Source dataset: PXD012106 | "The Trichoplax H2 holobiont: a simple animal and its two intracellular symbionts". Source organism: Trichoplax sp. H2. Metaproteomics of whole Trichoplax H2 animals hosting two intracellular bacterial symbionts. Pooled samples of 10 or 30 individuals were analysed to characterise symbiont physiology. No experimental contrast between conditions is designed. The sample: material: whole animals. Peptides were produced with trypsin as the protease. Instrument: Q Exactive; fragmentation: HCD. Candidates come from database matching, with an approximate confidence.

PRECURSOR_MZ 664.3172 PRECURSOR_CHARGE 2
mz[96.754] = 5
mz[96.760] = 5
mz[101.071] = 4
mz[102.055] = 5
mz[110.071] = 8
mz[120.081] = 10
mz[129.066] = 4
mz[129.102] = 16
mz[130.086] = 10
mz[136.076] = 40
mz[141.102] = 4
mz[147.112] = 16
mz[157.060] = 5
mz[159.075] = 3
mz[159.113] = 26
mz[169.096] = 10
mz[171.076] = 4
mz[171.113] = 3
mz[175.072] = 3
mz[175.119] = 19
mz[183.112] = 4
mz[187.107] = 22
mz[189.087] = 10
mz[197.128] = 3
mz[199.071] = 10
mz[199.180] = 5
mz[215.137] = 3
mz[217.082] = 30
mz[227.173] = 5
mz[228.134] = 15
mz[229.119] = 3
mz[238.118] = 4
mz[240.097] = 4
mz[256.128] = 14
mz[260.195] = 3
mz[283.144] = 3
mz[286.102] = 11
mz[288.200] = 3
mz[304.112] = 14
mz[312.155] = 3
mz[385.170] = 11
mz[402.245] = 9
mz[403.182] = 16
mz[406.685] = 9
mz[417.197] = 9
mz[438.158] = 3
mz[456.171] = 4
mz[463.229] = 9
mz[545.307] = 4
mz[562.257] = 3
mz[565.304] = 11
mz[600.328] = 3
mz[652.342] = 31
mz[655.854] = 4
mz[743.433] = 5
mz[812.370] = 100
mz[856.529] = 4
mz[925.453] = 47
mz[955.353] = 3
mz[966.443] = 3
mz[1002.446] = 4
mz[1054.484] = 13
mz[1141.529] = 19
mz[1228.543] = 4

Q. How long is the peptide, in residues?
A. Residue count: 11.

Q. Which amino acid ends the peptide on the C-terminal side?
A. That is arginine (R).

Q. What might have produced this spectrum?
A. VSSEIC[+57.0215]SYNLR - 99%

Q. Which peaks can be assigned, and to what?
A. y1 (175.119), y2 (288.200), y3 (402.245), y4 (565.304), y5 (652.342), y6 (812.370), y6++ (406.685), y7 (925.453), y7++ (463.229), y8 (1054.484), y9 (1141.529), y10 (1228.543), b2 (187.107), b4 (403.182), y9-H2O++ (562.257), b2-H2O (169.096), b3-H2O (256.128), b4-H2O (385.170), a2 (159.113), int(SS-H2O) (157.060), int(SS) (175.072), int(SE-CO) (189.087), int(SE-H2O) (199.071), int(SE) (217.082), int(NL) (228.134), int(SSE-H2O) (286.102), int(SSE) (304.112), int(SSEI) (417.197), E immonium (102.055), Y immonium (136.076)